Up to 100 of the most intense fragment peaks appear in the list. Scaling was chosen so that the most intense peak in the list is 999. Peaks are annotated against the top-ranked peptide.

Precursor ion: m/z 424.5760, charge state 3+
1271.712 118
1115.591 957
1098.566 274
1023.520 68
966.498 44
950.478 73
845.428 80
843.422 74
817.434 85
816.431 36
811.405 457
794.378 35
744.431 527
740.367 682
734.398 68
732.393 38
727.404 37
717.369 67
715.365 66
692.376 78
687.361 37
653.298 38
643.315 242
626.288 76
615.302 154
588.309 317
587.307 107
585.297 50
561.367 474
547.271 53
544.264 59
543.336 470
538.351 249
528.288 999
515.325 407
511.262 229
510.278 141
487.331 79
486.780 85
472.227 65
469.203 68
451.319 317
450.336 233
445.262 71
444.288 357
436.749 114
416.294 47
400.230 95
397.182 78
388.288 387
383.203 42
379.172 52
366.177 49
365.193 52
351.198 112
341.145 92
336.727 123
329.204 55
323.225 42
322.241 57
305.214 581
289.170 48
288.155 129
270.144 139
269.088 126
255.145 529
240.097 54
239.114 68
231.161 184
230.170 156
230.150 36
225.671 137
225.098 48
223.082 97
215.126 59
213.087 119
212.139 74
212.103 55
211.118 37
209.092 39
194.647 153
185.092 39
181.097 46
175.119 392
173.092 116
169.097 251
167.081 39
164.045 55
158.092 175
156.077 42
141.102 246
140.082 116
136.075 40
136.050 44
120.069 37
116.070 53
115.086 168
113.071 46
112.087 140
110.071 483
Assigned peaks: immonium R-NH3 at 112.087, y1-NH3+ at 158.092, y1+ at 175.119, b1++ at 231.161, y2-NH3+ at 255.145, tag ion at 305.214, PDQ internal at 341.145, y3-NH3+ at 383.203, y3+ at 400.230, b5++ at 436.749, PDQQ internal at 469.203, y4-H2O+ at 510.278, y4-NH3+ at 511.262, b2-NH3+ at 515.325, y4+ at 528.288, y5-NH3+ at 626.288, y5+ at 643.315, b4-NH3+ at 727.404, y6+ at 740.367, b4+ at 744.431, y7-NH3+ at 794.378, y7+ at 811.405, precursor+ at 1271.712
Call: (tmtpro)-RAPDQQPR
Confidence in the match: 99%
Calculated monoisotopic mass: 1270.7067 Da; Explained intensity: 40%; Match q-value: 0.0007; From protein: rRNA methyltransferase 3, mitochondrial (Mrm3, Q5ND52); Protein's organism: Mus musculus; Observed mass: 1270.706 Da; Residues the ladder does not order: Q6-P7

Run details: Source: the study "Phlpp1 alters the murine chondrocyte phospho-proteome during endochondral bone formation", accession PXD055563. Source species: Mus musculus. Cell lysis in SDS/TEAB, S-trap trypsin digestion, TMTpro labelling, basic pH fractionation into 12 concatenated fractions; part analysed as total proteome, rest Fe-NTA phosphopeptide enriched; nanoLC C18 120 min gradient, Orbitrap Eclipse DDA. Protease for the digest: trypsin.